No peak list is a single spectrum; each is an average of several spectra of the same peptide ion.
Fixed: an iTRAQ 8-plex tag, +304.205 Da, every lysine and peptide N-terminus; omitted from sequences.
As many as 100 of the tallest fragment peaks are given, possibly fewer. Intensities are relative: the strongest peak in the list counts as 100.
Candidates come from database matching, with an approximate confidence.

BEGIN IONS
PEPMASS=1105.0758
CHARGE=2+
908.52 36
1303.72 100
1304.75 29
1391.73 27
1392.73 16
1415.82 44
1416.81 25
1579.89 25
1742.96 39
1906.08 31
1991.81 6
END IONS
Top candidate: YYYLPNASDAVISATTR
Confidence in the match: 0.60
Annotation: [(1415.82, "y14"), (1391.73, "b9"), (1392.73, "b9 isotope"), (1416.81, "y14 isotope")]

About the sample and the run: Organism: Arabidopsis thaliana. Precursors were fragmented using CID. Fragment m/z values are accurate only to about 0.5.